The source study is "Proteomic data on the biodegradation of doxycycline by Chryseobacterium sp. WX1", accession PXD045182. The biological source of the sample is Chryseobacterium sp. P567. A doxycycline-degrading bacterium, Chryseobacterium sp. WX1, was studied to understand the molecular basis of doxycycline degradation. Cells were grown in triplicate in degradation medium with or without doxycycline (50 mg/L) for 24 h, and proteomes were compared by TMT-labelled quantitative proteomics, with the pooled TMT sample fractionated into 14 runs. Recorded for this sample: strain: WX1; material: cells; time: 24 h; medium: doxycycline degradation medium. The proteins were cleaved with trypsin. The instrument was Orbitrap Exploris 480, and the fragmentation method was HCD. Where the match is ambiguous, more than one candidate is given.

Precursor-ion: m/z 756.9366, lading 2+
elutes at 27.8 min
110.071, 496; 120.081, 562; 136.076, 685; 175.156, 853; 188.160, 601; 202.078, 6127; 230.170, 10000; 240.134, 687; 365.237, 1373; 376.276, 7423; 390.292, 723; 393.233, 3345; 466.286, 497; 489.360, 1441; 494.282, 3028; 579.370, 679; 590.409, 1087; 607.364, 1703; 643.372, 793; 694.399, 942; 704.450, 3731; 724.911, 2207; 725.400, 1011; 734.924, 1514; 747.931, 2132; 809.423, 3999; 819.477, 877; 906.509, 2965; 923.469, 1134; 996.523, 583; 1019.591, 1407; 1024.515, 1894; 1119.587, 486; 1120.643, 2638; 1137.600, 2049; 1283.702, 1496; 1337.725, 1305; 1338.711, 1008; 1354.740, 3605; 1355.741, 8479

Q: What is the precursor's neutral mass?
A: 1511.859 Da. Working: subtract the proton mass 1.00728 from the m/z, then multiply by 2.

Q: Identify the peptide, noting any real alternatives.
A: [TMT6plex]-YTLSDNTIK[TMT6plex]
Confidence: 0.99
Could also be: none in contention

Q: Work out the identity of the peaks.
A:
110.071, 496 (none); 120.081, 562 (none); 136.076, 685 (immonium Y); 175.156, 853 (none); 188.160, 601 (none); 202.078, 6127 (none); 230.170, 10000 (intact tag); 240.134, 687 (none); 365.237, 1373 (a1); 376.276, 7423 (y1); 390.292, 723 (none); 393.233, 3345 (b1); 466.286, 497 (a2); 489.360, 1441 (y2); 494.282, 3028 (b2); 579.370, 679 (a3); 590.409, 1087 (y3); 607.364, 1703 (b3); 643.372, 793 (none); 694.399, 942 (b4); 704.450, 3731 (y4); 724.911, 2207 (none); 725.400, 1011 (none); 734.924, 1514 (none); 747.931, 2132 (precursor-18(2+)); 809.423, 3999 (b5); 819.477, 877 (y5); 906.509, 2965 (y6); 923.469, 1134 (b6); 996.523, 583 (a7); 1019.591, 1407 (y7); 1024.515, 1894 (b7); 1119.587, 486 (b8-18); 1120.643, 2638 (y8); 1137.600, 2049 (b8); 1283.702, 1496 (none); 1337.725, 1305 (none); 1338.711, 1008 (none); 1354.740, 3605 (none); 1355.741, 8479 (none)

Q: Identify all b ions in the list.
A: b1, b2, b3, b4, b5, b6, b7 and b8.

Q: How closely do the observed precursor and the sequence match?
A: Theoretical m/z 756.9373; mass error -1.0 ppm.